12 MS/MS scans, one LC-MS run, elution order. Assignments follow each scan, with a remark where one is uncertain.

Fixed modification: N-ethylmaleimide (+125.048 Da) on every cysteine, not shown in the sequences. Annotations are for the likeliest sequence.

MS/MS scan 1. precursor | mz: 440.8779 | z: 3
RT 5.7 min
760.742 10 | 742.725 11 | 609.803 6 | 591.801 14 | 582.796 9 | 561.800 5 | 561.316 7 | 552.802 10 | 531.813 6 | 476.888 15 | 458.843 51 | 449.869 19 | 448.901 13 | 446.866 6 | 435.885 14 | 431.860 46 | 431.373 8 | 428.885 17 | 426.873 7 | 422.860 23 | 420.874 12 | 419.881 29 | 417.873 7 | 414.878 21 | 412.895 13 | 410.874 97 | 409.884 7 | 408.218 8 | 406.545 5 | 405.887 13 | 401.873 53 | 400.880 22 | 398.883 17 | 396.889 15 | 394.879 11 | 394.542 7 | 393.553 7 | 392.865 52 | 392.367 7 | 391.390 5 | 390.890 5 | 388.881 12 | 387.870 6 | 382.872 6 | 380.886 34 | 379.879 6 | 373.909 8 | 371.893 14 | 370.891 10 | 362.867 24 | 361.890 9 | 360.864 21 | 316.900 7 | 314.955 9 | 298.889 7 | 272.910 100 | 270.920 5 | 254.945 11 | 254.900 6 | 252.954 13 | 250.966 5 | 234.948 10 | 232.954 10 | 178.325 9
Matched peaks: none made
Candidate peptides: unassigned

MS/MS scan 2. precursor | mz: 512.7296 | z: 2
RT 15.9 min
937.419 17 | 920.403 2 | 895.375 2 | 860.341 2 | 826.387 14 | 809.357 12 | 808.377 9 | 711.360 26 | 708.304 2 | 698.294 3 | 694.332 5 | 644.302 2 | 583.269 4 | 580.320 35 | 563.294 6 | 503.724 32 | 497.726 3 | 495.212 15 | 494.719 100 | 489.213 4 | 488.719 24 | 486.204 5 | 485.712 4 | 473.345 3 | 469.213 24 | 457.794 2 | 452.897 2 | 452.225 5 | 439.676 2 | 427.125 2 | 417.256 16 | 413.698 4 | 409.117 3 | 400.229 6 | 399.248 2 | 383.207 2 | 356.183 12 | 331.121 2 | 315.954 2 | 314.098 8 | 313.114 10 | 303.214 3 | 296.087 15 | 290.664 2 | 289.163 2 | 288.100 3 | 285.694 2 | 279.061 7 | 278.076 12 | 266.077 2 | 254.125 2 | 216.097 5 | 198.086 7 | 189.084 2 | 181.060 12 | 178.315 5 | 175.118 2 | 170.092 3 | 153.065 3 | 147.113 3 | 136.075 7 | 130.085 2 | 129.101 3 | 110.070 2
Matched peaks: none made
Candidate peptides: no reliable match

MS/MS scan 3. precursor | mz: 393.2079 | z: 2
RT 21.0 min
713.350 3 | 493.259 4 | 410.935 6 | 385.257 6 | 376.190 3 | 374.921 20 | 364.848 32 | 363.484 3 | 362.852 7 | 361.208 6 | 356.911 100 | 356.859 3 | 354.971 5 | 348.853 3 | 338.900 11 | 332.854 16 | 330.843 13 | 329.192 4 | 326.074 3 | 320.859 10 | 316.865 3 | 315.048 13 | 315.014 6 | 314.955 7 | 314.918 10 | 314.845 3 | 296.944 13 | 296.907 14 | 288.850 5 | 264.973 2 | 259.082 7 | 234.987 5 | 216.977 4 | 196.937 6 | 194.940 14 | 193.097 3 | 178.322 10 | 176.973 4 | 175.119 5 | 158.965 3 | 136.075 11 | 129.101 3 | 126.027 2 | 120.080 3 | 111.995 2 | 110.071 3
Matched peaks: none made
Candidate peptides: unknown

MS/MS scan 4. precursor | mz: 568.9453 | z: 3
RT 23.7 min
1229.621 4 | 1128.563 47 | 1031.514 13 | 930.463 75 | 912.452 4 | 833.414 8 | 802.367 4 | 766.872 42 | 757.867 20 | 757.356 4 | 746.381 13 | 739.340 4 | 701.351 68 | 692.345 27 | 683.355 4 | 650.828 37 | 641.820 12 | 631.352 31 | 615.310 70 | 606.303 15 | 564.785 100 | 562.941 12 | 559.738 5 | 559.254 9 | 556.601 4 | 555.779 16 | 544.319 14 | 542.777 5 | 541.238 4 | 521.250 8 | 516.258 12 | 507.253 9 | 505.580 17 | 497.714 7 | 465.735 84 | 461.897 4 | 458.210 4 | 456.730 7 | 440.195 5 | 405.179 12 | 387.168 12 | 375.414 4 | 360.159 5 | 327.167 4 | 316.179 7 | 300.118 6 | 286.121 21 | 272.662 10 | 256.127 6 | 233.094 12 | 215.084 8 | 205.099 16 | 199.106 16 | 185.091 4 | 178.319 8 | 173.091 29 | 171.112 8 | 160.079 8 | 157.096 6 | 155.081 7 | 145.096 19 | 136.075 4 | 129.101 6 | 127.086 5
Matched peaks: 544.319 [y5]; 272.662 [y5²⁺]; 631.352 [y6]; 316.179 [y6²⁺]; 746.381 [y7]; 833.414 [y8]; 930.463 [y9]; 465.735 [y9²⁺]; 1031.514 [y10]; 516.258 [y10²⁺]; 1128.563 [y11]; 564.785 [y11²⁺]; 1229.621 [y12]; 615.310 [y12²⁺]; 650.828 [y13²⁺]; 701.351 [y14²⁺]; 766.872 [y15²⁺]; 173.091 [b2]; 405.179 [b4]; 129.101 [y1-H2O]; 912.452 [y9-H2O]; 456.730 [y9-H2O²⁺]; 507.253 [y10-H2O²⁺]; 555.779 [y11-H2O²⁺]; 606.303 [y12-H2O²⁺]; 641.820 [y13-H2O²⁺]; 692.345 [y14-H2O²⁺]; 757.867 [y15-H2O²⁺]; 155.081 [b2-H2O]; 286.121 [b3-H2O]; 387.168 [b4-H2O]; 458.210 [b5-H2O]; 559.254 [b6-H2O]; 757.356 [b8-H2O]; 145.096 [a2]; 562.941 [precursor-H2O³⁺]; 157.096 [internal PS-CO]; 171.112 [internal TP-CO]; 185.091 [internal PS]; 199.106 [internal TP]; 205.099 [internal TM-CO]; 215.084 [internal TM-H2O]; 233.094 [internal TM]; 300.118 [internal PSD]
Candidate peptides:
1. ATMTATPTPSDSPSGRK (very strong)

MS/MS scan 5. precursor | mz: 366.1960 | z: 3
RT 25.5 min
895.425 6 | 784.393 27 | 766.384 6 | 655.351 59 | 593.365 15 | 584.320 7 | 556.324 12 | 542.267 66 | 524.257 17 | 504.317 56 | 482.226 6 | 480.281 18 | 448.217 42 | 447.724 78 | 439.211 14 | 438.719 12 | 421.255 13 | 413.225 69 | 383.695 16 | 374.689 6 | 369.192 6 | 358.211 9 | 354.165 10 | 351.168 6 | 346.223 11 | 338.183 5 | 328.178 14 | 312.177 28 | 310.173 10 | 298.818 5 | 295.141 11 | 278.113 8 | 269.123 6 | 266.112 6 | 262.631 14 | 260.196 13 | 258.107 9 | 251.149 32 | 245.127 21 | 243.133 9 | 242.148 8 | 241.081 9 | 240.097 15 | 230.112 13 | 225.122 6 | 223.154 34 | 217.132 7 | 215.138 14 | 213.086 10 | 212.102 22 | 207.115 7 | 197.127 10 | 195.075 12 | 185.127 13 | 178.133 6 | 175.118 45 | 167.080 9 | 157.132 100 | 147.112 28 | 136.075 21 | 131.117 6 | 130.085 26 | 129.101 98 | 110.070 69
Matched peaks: 175.118 [y1]; 312.177 [y2]; 413.225 [y3]; 207.115 [y3²⁺]; 542.267 [y4]; 655.351 [y5]; 328.178 [y5²⁺]; 784.393 [y6]; 185.127 [b2]; 524.257 [y4-H2O]; 262.631 [y4-H2O²⁺]; 766.384 [y6-H2O]; 383.695 [y6-H2O²⁺]; 895.425 [y7-NH3]; 447.724 [y7-H2O²⁺]; 448.217 [y7-NH3²⁺]; 157.132 [a2]; 215.138 [internal EL-CO]; 225.122 [internal EL-H2O]; 230.112 [internal QE-CO]; 240.097 [internal QE-H2O]; 242.148 [internal LQ]; 243.133 [internal EL]; 258.107 [internal QE]; 110.070 [imm(H)]
Candidate peptides:
1. ALQELETHR (very strong)

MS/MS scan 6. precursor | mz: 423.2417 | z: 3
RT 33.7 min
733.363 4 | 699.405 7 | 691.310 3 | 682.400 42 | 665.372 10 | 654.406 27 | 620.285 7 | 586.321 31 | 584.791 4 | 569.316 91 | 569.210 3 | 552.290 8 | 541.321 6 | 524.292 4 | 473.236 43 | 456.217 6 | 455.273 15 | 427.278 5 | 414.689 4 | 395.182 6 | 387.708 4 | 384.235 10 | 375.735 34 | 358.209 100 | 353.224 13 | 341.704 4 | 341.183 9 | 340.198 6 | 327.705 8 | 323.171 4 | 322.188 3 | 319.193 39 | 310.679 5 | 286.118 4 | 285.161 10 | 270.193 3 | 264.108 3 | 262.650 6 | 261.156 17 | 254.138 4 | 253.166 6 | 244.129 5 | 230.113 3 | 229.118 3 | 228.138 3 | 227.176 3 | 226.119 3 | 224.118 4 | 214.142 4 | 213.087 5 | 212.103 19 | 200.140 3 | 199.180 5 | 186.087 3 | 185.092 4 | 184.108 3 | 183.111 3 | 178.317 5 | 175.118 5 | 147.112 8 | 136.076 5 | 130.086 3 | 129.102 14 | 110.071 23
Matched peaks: 147.112 [y1]; 261.156 [y2]; 358.209 [y3]; 473.236 [y4]; 586.321 [y5]; 699.405 [y6]; 270.193 [b2]; 384.235 [b3]; 455.273 [b4]; 228.138 [b4²⁺]; 569.316 [b5]; 285.161 [b5²⁺]; 682.400 [b6]; 341.704 [b6²⁺]; 129.102 [y1-H2O]; 130.086 [y1-NH3]; 244.129 [y2-NH3]; 340.198 [y3-H2O]; 341.183 [y3-NH3]; 253.166 [b2-NH3]; 184.108 [b3-NH3²⁺]; 552.290 [b5-NH3]; 665.372 [b6-NH3]; 427.278 [a4]; 541.321 [a5]; 654.406 [a6]; 185.092 [internal DP-CO]; 186.087 [internal NA]; 199.180 [internal LL-CO]; 212.103 [internal PN]; 213.087 [internal DP]; 227.176 [internal LL]; 229.118 [internal LD]
Candidate peptides:
1. IRNANLLDPNK (very strong)

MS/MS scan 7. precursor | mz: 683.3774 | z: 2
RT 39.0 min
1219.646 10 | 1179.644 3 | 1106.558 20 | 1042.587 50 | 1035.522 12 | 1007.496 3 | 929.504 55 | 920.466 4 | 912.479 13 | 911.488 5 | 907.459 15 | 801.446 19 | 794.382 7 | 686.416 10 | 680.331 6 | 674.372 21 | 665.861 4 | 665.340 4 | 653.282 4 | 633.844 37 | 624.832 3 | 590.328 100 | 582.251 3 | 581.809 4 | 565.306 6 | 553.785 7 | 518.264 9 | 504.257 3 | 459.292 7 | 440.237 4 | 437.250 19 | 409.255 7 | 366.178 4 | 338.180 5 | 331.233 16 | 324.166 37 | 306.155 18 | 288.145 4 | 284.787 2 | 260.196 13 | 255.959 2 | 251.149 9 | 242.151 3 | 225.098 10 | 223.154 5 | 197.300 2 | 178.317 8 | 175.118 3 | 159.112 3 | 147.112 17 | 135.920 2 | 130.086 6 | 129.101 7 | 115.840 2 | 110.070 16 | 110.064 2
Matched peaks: 147.112 [y1]; 260.196 [y2]; 331.233 [y3]; 459.292 [y4]; 686.416 [y6]; 801.446 [y7]; 929.504 [y8]; 1042.587 [y9]; 1179.644 [y10]; 590.328 [y10²⁺]; 633.844 [y11²⁺]; 324.166 [b3]; 437.250 [b4]; 565.306 [b5]; 680.331 [b6]; 794.382 [b7]; 907.459 [b8]; 1035.522 [b9]; 518.264 [b9²⁺]; 1106.558 [b10]; 553.785 [b10²⁺]; 1219.646 [b11]; 129.101 [y1-H2O]; 130.086 [y1-NH3]; 911.488 [y8-H2O]; 912.479 [y8-NH3]; 581.809 [y10-NH3²⁺]; 624.832 [y11-H2O²⁺]; 306.155 [b3-H2O]; 159.112 [a2]; 409.255 [a4]; 674.372 [precursor-H2O²⁺]; 223.154 [internal HL-CO]; 225.098 [internal SH]; 242.151 [internal LQ]; 251.149 [internal HL]; 338.180 [internal SHL]; 110.070 [imm(H)]
Candidate peptides:
1. VSHLQDNIQALK (very strong)

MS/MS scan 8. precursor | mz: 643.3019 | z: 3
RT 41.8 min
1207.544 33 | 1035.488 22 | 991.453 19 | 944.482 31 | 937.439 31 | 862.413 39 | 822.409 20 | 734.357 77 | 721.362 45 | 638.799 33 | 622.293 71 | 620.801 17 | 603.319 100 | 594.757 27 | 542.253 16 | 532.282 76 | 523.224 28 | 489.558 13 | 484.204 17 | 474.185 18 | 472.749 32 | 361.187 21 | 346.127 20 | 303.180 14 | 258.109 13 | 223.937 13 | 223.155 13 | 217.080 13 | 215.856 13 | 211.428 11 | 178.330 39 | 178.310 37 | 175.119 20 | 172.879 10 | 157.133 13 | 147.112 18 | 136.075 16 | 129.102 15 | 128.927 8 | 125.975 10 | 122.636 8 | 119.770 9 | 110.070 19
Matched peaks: 175.119 [y1]; 303.180 [y2]; 532.282 [y5]; 603.319 [y6]; 734.357 [y7]; 862.413 [y8]; 991.453 [y9]; 1207.544 [y11]; 523.224 [b5]; 622.293 [b6]; 721.362 [b7]; 361.187 [b7²⁺]; 822.409 [b8]; 937.439 [b9]; 217.080 [internal TD]; 258.109 [internal EQ]; 474.185 [internal TDEQ]; 110.070 [imm(H)]
Candidate peptides:
1. DHAAQVVTDEQMASAAQR (very strong)

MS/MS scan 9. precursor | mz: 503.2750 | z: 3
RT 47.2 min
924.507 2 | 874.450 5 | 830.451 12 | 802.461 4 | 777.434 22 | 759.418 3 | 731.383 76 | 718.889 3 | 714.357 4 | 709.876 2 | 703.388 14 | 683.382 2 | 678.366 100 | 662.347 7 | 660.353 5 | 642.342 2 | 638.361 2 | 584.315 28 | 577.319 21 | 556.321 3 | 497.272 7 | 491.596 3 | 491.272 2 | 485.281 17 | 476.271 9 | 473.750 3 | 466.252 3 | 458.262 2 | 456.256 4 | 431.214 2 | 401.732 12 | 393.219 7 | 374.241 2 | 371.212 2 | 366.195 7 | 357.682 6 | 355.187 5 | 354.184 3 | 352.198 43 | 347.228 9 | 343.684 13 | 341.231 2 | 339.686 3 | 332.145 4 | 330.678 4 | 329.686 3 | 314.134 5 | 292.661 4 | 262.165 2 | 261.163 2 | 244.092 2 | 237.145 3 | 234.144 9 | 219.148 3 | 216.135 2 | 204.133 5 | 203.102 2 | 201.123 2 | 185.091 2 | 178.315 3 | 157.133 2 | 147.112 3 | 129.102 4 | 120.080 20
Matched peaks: 147.112 [y1]; 234.144 [y2]; 347.228 [y3]; 476.271 [y4]; 577.319 [y5]; 678.366 [y6]; 339.686 [y6²⁺]; 777.434 [y7]; 924.507 [y8]; 662.347 [y11²⁺]; 718.889 [y12²⁺]; 341.231 [b3]; 456.256 [b4]; 584.315 [b5]; 292.661 [b5²⁺]; 731.383 [b6]; 366.195 [b6²⁺]; 830.451 [b7]; 466.252 [b8²⁺]; 129.102 [y1-H2O]; 216.135 [y2-H2O]; 458.262 [y4-H2O]; 660.353 [y6-H2O]; 330.678 [y6-H2O²⁺]; 759.418 [y7-H2O]; 714.357 [b6-NH3]; 357.682 [b6-NH3²⁺]; 157.133 [a2]; 556.321 [a5]; 703.388 [a6]; 802.461 [a7]; 497.272 [precursor-H2O³⁺]; 185.091 [internal TT-H2O]; 201.123 [internal VT]; 203.102 [internal TT]; 244.092 [internal DQ]; 314.134 [internal TTE-H2O]; 332.145 [internal TTE]; 431.214 [internal VTTE]; 120.080 [imm(F)]
Candidate peptides:
1. ALRDQFVTTELSK (very strong)

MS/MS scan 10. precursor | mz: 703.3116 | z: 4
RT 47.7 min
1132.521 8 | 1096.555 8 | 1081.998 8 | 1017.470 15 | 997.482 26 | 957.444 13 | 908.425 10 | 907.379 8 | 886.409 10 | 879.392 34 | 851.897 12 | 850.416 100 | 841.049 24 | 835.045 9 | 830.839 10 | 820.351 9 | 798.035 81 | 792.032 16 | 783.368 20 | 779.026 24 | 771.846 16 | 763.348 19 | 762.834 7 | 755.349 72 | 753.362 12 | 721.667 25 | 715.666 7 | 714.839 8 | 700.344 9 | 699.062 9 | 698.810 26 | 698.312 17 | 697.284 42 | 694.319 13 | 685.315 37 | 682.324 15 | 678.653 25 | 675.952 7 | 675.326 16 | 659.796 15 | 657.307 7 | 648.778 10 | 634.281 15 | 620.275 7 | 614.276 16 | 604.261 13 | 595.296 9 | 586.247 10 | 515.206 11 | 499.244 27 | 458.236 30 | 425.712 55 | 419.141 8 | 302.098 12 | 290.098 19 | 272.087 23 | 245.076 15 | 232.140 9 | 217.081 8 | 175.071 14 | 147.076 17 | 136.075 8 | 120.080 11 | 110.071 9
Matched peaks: 232.140 [y2]; 458.236 [y4]; 595.296 [y5]; 682.324 [y6]; 753.362 [y7]; 850.416 [y8]; 425.712 [y8²⁺]; 997.482 [y9]; 499.244 [y9²⁺]; 1096.555 [y10]; 714.839 [y14²⁺]; 783.368 [y15²⁺]; 851.897 [y16²⁺]; 1017.470 [y19²⁺]; 678.653 [y19³⁺]; 1081.998 [y20²⁺]; 721.667 [y20³⁺]; 1132.521 [y21²⁺]; 755.349 [y21³⁺]; 779.026 [y22³⁺]; 798.035 [y23³⁺]; 841.049 [y24³⁺]; 659.796 [y25⁴⁺]; 175.071 [b2]; 290.098 [b3]; 419.141 [b4]; 907.379 [b18²⁺]; 272.087 [b3-H2O]; 147.076 [a2]; 698.810 [precursor-H2O⁴⁺]; 699.062 [precursor-NH3⁴⁺]; 217.081 [internal ES]; 245.076 [internal DE]; 302.098 [internal DEG]; 110.071 [imm(H)]; 120.080 [imm(F)]
Candidate peptides:
1. SSDEGATESMLHHGSGMVFPASHPEGR (very strong)

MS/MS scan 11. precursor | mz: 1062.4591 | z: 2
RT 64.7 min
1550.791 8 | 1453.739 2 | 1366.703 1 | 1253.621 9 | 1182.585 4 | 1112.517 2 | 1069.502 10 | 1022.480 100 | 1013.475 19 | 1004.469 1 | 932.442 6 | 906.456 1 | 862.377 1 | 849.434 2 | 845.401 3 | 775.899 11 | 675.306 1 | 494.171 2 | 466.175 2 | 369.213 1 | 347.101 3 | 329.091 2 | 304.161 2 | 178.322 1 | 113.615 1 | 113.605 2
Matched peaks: none made
Candidate peptides: no reliable match

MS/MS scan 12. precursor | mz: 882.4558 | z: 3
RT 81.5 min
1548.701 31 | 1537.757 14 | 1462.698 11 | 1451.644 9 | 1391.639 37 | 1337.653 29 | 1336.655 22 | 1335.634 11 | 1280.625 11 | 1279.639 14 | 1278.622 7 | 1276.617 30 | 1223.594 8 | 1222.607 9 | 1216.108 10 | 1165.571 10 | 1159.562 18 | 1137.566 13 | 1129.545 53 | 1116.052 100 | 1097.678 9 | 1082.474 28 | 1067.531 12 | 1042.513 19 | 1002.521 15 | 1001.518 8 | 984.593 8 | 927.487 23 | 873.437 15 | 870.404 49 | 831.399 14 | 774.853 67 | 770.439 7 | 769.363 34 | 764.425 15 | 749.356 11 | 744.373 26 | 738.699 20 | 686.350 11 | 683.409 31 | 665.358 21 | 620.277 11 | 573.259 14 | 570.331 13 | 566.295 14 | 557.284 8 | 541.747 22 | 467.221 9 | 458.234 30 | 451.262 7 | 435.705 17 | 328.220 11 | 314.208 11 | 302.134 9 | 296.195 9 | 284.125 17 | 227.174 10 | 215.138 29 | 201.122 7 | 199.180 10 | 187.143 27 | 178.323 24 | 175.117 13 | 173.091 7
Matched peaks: 175.117 [y1]; 557.284 [y5]; 870.404 [y8]; 435.705 [y8²⁺]; 1082.474 [y10]; 541.747 [y10²⁺]; 1451.644 [y14]; 1548.701 [y15]; 774.853 [y15²⁺]; 831.399 [y16²⁺]; 1067.531 [y20²⁺]; 1116.052 [y21²⁺]; 1159.562 [y22²⁺]; 1216.108 [y23²⁺]; 215.138 [b2]; 328.220 [b3]; 984.593 [b9]; 1097.678 [b10]; 187.143 [a2]; 467.221 [internal PPSAN]; 570.331 [internal PPYLV]; 683.409 [internal PPYLVL]
Candidate peptides:
1. TLLSPPYLVLPPSANPDPTDASSHR (strong)
Probable co-eluting peptide: ILSLGGGYTTILDPEGR, 2+, precursor 881.47. Ions: 227.174 [b2]; 314.208 [b3]; 458.234 [y4]; 573.259 [y5]; 1001.518 [y9]; 1278.622 [y12]

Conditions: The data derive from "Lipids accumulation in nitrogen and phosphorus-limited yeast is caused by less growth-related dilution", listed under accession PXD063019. Organisms in this study: Yarrowia lipolytica and Rhodotorula toruloides. Experimental condition: strain: IFO0880; material: cells; method: label-free data-dependent acquisition, Orbitrap Fusion Lumos. The proteins had been digested by trypsin. Ions fragmented via HCD.